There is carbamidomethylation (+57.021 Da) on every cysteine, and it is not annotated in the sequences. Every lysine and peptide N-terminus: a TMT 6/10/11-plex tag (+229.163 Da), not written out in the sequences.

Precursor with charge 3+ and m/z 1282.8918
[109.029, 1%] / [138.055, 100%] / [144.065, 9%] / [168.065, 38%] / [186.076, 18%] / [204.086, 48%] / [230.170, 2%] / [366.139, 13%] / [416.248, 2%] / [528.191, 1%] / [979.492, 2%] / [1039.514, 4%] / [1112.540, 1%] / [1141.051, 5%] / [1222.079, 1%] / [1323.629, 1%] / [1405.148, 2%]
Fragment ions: none
Proposed sequence: no confident match
Measured neutral mass: 3845.654 Da

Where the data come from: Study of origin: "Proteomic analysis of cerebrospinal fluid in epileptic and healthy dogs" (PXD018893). Species of origin: Canis lupus familiaris. The sample: material: cerebrospinal fluid. Peptides were produced with trypsin as the protease. The instrument used was Q Exactive Plus.